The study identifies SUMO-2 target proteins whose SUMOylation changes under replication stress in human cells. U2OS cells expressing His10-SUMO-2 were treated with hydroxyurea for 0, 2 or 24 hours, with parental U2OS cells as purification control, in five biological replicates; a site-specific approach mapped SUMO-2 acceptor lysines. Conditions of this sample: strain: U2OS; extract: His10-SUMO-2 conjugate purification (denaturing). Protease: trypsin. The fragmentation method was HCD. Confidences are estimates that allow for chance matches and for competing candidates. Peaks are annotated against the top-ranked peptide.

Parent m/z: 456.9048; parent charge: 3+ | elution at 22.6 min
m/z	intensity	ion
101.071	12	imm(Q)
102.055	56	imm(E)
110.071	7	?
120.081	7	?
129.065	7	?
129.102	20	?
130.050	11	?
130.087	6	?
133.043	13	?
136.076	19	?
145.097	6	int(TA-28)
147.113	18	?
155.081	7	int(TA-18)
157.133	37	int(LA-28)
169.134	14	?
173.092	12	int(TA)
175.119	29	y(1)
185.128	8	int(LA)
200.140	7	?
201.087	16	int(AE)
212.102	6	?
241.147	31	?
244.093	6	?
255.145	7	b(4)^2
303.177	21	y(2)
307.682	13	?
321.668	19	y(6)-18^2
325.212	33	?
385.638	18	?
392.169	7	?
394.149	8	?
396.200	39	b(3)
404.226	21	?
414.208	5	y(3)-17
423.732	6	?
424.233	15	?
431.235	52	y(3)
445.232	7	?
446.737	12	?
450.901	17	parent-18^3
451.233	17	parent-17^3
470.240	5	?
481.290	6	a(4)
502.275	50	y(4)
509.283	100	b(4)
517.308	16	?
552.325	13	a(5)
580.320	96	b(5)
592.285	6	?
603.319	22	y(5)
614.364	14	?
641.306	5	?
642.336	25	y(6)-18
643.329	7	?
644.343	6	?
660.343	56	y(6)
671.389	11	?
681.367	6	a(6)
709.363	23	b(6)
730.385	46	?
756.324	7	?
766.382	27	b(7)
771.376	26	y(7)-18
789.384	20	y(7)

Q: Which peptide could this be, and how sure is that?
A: [-17.0265]-QRQLAEGTAQQR
Confidence: very strong

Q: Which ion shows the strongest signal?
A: What appears at m/z 509.283 is b(4), namely the first 4 residues (QRQL), charge 1+.

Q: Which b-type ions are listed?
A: b3, b4, b5, b6 and b7.

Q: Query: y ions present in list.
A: y1, y2, y3, y4, y5, y6 and y7.

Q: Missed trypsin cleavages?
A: Number missed: 1, directly after R2.